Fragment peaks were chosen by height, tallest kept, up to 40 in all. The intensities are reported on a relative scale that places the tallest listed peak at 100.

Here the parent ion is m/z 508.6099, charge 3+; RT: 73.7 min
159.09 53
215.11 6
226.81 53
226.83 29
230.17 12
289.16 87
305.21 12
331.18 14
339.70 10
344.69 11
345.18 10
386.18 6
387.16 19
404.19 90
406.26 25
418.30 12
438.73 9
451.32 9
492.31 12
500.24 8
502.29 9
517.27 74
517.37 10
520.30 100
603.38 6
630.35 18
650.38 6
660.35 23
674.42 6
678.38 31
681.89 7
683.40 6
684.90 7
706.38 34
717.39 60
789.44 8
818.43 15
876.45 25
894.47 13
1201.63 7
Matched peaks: 159.09 [imm. W]; 215.11 [y(2)-NH3]; 289.16 [y(3)]; 305.21 [cleaved tag]; 386.18 [y(4)-H2O]; 387.16 [y(4)-NH3]; 404.19 [y(4)]; 406.26 [b(1)]; 492.31 [a(2)]; 500.24 [y(5)-NH3]; 502.29 [b(2)-H2O]; 517.27 [y(5)]; 520.30 [b(2)]; 630.35 [y(6)]; 678.38 [a(3)]; 706.38 [b(3)]; 717.39 [y(7)]; 818.43 [y(8)]; 876.45 [b(5)-H2O]; 894.47 [b(5)]
Best candidate: [+304.2071]-TNWTSLLN[+0.9840]GGR (99%)
PTMs: a TMTpro tag on the N-terminus and deamidation on N8
Calculated monoisotopic mass: 1522.8064 Da
Mass error: +0.9 ppm
Bonds covered: 8 of 10
Measured neutral mass: 1522.808 Da
Residues whose order the peaks leave open: G9-R11

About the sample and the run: enzyme=trypsin. Run on Orbitrap Fusion Lumos.